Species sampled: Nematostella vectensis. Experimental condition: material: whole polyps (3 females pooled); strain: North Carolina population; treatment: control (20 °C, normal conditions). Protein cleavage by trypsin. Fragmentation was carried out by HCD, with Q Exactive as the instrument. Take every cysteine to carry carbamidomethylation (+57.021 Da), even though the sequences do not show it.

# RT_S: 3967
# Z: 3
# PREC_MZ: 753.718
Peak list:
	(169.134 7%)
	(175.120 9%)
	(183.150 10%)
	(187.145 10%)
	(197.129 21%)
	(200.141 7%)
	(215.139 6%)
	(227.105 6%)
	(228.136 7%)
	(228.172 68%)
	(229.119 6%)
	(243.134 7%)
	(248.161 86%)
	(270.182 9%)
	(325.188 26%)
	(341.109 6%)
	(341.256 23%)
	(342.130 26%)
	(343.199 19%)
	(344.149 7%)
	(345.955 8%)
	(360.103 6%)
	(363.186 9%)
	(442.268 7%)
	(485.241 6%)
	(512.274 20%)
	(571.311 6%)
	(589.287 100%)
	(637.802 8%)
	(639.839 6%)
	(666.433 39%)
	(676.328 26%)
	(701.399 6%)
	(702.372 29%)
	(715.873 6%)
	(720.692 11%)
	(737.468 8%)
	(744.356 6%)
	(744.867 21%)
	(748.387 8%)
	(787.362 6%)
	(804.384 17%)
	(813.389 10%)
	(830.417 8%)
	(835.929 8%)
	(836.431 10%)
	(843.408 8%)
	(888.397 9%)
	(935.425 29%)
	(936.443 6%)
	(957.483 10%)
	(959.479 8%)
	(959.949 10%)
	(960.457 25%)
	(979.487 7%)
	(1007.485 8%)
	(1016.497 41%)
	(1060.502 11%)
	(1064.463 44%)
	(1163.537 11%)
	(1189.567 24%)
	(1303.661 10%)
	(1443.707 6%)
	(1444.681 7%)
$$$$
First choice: VKIDDEEKIETEQLPEDTK [0.99]
Monoisotopic mass: 2258.1166 Da; Protein: Nucleosome assembly protein 1-like 1 (NEMVEDRAFT_v1g236778, A7RZK7); Position in protein: 155-173; Organism: Nematostella vectensis; Measured neutral mass: 2258.132 Da; Stretches of unproven order: P15-E16, T18-K19
Matched peaks: int IE-28 215.139 | int PE 227.105 | b2 228.172 | int ID 229.119 | int IE 243.134 | y2 248.161 | b3 341.256 | int PED 342.130 | int IDD 344.149 | int DDE 360.103 | y3 363.186 | b5 571.311 | y5 589.287 | y6 702.372 | y12^2 715.873 | y18^3 720.692 | y7-17 813.389 | y7 830.417 | b14^2 835.929 | b14^2+i 836.431 | b8 957.483 | y8 959.479 | y16^2 959.949 | y17-18^2 1007.485 | y17^2 1016.497 | y9 1060.502 | y10 1189.567